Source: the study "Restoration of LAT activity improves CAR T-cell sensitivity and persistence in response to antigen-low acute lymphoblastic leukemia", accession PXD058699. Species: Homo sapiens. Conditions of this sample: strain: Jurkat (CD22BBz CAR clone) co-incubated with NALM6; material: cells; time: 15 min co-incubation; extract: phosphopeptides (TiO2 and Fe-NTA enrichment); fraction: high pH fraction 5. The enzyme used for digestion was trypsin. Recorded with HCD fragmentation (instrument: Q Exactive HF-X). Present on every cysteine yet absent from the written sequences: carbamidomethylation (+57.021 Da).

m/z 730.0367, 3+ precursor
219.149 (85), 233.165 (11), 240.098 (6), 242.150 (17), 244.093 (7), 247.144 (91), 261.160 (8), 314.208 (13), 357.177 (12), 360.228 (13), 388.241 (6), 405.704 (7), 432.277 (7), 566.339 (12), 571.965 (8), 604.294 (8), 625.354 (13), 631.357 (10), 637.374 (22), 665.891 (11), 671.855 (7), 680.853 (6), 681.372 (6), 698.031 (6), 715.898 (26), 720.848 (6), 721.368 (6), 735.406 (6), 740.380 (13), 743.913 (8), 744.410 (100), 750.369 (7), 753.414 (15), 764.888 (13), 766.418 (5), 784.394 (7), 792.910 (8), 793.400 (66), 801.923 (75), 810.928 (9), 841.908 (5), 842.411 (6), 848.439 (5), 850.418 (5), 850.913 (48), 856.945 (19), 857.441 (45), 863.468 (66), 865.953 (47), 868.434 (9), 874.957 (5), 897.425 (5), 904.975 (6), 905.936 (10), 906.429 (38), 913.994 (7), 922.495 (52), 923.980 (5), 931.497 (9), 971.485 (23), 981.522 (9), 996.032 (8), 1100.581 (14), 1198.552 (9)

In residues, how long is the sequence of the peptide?
It has 20 residues.

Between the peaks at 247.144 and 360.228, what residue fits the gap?
Measured gap 113.084 versus residue mass 113.084: a match to leucine or isoleucine (L/I).

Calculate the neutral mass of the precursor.
2187.088 Da = 3 × (m/z − 1.00728).

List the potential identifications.
VFLQDGPAR[+6.0201]PAS[+79.9663]PEAGNTLR[+6.0201]
Probability: 99%
Other candidates: none in contention

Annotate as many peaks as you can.
219.149 a2 | 233.165 int. FL-CO | 242.150 int. LQ | 244.093 int. QD | 247.144 b2 | 261.160 int. FL | 357.177 int. LQD | 360.228 b3 | 388.241 int. GPAR[+6.0201] | 566.339 y5 | 637.374 y6 | 680.853 y12++ | 715.898 y14-H3PO4++ | 744.410 y15-H3PO4++ | 764.888 y14++ | 766.418 y7 | 784.394 y15-H2O++ | 793.400 y15++ | 801.923 y16-H3PO4++ | 841.908 y16-H2O++ | 842.411 y16-NH3++ | 848.439 b17-H3PO4++ | 850.913 y16++ | 863.468 y8 | 865.953 y17-H3PO4++ | 897.425 b17++ | 905.936 y17-H2O++ | 906.429 y17-NH3++ | 922.495 y18-H3PO4++ | 971.485 y18++ | 996.032 y19-H3PO4++ | 1100.581 y11-H3PO4 | 1198.552 y11

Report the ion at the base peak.
The annotation at m/z 744.410 is y15-H3PO4++, which stands for the last 15 residues (GPARPASPEAGNTLR), charge 2+ after loss of phosphoric acid.

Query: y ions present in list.
y5, y6, y7, y8, y11, y12, y14, y15, y16 and y18.

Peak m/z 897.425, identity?
Assignment for m/z 897.425: b17++, i.e. the first 17 residues (VFLQDGPARPASPEAGN), charge 2+.

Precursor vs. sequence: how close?
With a calculated m/z of 730.0365, the error comes to +0.3 ppm.